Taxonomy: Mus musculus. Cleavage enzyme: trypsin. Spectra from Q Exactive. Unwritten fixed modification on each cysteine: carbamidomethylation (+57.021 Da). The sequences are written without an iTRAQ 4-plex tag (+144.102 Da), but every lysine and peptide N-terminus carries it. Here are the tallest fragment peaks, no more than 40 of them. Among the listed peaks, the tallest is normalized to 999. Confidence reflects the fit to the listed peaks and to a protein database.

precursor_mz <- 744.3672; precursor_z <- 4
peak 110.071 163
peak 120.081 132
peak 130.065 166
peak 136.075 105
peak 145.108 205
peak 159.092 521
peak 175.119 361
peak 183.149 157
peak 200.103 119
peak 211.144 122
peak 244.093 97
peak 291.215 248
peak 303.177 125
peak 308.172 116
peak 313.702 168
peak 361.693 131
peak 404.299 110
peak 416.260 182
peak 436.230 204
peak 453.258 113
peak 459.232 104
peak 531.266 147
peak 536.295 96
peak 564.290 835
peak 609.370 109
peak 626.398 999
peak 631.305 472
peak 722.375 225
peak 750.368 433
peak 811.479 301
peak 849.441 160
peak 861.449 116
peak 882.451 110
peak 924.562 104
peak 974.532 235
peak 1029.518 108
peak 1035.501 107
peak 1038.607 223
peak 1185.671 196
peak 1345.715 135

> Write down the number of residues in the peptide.
Its length is 23 residues.

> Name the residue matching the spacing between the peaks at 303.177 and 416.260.
Measured gap 113.083 versus residue mass 113.084: a match to leucine or isoleucine (L/I).

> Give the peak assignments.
{"175.12": "y1", "303.18": "y2", "416.26": "y3", "626.40": "y5", "313.70": "y5^2", "811.48": "y7", "924.56": "y8", "1038.61": "y9", "1185.67": "y10", "308.17": "b1", "436.23": "b2", "564.29": "b3", "750.37": "b4", "849.44": "b5", "1035.50": "b7", "609.37": "y5-NH3", "536.30": "a3", "722.38": "a4", "183.15": "int PL-CO", "211.14": "int PL", "244.09": "int DQ", "110.07": "H immonium", "120.08": "F immonium", "136.08": "Y immonium", "159.09": "W immonium", "145.11": "cleaved tag"}

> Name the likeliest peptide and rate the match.
#1 YQQWVEGVDQDCHFNLGQPLIQR [confident]

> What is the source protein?
Dynein axonemal heavy chain 17 (Dnah17, Q69Z23), residues 638 to 660.

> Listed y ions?
y1, y2, y3, y5, y7, y8, y9 and y10.

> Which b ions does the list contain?
b1, b2, b3, b4, b5 and b7.